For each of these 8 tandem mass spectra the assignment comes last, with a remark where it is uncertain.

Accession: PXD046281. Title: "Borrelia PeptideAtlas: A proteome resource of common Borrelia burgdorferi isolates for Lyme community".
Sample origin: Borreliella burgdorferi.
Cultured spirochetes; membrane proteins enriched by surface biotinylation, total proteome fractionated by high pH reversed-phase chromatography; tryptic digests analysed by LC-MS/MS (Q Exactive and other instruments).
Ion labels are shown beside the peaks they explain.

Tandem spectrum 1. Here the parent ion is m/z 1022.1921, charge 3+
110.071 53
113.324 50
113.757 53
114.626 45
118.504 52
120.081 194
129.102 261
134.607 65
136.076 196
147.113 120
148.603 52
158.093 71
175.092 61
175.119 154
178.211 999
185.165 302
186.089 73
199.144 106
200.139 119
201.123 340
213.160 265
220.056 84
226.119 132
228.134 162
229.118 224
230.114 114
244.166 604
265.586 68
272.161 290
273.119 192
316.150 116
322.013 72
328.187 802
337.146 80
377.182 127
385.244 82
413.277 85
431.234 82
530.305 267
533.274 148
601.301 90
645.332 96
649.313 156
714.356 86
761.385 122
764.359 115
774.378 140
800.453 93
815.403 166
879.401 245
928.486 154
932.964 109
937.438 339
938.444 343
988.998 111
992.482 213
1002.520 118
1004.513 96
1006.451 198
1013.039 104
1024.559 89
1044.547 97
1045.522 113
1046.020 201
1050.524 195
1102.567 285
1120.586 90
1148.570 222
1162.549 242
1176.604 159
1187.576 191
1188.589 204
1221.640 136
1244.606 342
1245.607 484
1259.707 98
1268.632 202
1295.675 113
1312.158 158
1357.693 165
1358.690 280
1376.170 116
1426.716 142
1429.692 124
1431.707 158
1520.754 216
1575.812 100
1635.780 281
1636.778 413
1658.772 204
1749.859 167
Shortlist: not identified

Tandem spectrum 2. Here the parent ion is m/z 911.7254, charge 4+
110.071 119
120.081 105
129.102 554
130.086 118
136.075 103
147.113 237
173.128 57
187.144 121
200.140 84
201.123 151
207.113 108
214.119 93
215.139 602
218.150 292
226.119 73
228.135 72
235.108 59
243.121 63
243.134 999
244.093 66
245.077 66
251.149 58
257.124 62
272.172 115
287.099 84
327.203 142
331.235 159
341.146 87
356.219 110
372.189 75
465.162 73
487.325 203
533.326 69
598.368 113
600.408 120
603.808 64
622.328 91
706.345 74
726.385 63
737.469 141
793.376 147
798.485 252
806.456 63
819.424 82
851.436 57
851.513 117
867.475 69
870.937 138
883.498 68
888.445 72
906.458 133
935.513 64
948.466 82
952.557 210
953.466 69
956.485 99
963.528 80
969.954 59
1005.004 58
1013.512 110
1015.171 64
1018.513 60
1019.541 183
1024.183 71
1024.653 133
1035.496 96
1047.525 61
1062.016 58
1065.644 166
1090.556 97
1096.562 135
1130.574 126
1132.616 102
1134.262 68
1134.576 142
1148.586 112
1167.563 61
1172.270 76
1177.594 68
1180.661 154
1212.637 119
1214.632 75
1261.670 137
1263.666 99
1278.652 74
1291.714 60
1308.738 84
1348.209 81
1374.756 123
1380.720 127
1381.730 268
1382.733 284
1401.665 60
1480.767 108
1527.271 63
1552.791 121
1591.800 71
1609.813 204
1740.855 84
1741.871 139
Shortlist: not identified

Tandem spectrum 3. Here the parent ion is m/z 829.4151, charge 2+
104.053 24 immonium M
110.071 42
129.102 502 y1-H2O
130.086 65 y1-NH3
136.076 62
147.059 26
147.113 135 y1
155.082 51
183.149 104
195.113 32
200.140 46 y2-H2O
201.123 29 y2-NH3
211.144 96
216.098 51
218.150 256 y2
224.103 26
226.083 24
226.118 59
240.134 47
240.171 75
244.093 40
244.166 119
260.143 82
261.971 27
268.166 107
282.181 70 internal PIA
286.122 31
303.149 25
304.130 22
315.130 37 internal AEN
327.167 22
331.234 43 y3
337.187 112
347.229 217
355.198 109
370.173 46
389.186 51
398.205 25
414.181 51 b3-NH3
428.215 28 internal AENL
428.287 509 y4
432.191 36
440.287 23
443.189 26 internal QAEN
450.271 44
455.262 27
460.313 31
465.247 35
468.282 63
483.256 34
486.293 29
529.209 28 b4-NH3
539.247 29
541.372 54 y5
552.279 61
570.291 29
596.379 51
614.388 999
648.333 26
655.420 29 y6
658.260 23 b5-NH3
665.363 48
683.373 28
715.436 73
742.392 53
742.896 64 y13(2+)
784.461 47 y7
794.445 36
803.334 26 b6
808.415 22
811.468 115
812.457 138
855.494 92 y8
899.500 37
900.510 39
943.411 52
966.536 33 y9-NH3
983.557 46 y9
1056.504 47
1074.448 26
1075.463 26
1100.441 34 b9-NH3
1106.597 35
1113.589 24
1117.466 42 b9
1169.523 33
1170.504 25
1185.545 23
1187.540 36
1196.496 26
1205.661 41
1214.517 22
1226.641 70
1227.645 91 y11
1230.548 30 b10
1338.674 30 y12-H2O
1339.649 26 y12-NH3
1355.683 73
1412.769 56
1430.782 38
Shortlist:
  [+42.0106]-MKEN[+0.9840]EQAENLPIAK (0.45)
  [+42.0106]-MKENEQAENLPIAK at M+1 (0.40)
Deamidation and a 13C precursor both add about 1 Da.

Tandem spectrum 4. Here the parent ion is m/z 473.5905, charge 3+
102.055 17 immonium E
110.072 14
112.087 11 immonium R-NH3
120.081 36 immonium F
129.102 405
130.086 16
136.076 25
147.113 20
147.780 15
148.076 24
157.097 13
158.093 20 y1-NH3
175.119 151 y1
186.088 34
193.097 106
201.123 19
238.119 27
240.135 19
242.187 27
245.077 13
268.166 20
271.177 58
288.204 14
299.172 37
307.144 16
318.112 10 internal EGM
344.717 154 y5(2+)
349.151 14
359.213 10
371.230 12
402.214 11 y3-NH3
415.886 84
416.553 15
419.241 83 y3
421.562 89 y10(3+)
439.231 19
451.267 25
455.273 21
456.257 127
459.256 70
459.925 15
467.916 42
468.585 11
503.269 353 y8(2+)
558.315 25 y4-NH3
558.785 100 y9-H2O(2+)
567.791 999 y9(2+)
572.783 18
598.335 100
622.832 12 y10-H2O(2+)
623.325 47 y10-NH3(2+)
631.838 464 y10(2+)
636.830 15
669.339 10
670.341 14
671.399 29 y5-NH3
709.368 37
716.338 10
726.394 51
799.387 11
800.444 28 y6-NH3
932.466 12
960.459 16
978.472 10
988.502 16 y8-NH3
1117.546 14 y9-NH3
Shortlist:
  [+42.0106]-LKEGMELRPFR at M+1 (0.90)
Order taken from the database: G4-E6, L7-R8, P9-F10

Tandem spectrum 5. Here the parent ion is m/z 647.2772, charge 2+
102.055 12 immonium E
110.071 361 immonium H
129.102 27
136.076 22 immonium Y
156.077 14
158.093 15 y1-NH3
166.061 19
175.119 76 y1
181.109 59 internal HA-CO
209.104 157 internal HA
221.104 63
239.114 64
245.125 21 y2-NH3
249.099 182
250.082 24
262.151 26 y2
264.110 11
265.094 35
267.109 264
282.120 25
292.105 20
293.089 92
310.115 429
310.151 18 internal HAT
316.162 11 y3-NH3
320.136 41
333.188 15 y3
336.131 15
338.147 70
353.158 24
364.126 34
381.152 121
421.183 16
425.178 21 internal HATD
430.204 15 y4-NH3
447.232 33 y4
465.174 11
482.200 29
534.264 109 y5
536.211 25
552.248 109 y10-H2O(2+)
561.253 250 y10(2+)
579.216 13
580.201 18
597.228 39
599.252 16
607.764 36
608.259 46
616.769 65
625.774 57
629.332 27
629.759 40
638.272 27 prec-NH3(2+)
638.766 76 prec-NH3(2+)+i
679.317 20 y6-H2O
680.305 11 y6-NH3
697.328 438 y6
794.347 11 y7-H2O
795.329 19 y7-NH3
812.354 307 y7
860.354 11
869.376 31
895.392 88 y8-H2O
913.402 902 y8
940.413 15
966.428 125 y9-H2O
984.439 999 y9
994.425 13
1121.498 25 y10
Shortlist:
  [+42.0106]-EHATDYSNASR at M+1 (0.99)
Order taken from the database: none

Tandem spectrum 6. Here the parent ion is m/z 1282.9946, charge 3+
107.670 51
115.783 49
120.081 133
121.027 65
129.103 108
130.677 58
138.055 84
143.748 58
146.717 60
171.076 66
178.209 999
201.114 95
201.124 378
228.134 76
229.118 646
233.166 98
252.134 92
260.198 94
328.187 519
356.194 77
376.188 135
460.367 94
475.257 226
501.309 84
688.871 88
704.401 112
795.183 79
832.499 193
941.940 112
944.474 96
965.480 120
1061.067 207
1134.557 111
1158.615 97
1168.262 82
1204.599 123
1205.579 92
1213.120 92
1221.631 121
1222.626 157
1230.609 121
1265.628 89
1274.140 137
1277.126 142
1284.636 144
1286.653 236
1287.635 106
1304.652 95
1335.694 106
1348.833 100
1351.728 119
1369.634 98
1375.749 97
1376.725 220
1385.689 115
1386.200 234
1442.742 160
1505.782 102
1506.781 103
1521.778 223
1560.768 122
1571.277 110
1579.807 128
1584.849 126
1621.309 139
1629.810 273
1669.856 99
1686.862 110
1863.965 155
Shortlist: unassigned

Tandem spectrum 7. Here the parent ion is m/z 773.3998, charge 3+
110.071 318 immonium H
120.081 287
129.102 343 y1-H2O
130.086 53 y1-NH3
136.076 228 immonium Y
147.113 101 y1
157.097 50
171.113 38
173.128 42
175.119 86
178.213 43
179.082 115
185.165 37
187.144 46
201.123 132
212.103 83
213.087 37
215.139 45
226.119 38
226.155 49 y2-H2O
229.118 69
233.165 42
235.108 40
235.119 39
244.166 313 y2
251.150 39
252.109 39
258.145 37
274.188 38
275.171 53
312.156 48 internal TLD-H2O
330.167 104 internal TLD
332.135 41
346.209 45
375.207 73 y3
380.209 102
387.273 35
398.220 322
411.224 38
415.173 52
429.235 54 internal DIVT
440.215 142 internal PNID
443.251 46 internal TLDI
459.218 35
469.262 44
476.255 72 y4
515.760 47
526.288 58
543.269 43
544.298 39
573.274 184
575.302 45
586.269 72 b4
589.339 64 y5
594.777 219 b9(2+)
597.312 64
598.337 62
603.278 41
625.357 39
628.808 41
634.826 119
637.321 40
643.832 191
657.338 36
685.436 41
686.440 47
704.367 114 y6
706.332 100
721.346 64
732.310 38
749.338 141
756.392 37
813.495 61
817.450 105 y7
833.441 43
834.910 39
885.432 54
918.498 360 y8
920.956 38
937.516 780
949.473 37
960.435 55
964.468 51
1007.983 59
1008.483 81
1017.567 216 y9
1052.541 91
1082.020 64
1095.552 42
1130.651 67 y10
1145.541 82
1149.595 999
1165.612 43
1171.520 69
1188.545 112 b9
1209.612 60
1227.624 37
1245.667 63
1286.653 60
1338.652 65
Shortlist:
  [+42.0106]-YKN[+0.9840]HYPNIDIVTLDITMPK (0.99)
Precursor mass error: +4.8 ppm
Order taken from the database: Y1-H4, Y5-D9

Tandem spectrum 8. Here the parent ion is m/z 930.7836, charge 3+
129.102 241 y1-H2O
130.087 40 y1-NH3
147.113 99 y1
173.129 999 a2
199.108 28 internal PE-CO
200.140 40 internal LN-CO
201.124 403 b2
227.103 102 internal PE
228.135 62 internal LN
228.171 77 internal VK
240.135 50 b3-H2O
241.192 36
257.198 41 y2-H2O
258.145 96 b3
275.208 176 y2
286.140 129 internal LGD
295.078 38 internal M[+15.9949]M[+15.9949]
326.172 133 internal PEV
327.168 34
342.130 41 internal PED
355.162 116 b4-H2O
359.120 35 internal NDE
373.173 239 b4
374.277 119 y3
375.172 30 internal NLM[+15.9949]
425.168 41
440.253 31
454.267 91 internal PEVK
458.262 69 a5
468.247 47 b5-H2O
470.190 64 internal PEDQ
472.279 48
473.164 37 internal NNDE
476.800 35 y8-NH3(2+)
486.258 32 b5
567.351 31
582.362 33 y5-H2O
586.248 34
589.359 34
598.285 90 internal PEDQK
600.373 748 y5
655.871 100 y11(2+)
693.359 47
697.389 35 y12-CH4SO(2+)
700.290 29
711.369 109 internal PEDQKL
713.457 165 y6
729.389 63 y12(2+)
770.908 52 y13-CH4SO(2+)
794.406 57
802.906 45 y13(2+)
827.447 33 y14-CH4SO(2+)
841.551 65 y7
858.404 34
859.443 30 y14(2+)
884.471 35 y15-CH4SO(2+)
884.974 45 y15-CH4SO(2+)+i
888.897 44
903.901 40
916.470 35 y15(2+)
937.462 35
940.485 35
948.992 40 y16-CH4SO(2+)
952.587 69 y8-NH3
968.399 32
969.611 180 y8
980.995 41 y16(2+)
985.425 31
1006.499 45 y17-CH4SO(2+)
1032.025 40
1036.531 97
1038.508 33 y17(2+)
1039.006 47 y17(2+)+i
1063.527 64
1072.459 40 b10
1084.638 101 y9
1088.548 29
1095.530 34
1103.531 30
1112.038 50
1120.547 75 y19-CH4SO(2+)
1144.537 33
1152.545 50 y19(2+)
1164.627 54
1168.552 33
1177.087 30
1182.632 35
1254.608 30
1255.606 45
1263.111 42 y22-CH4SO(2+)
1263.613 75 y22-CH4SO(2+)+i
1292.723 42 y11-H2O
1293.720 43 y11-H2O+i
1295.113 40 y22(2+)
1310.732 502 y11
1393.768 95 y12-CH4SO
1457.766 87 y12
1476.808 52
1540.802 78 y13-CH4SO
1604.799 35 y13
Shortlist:
  SLGDLNNDENLM[+15.9949]M[+15.9949]PEDQKLPEVKK at M+1 (0.99)
Order taken from the database: S1-L2, P14-E15, P20-E21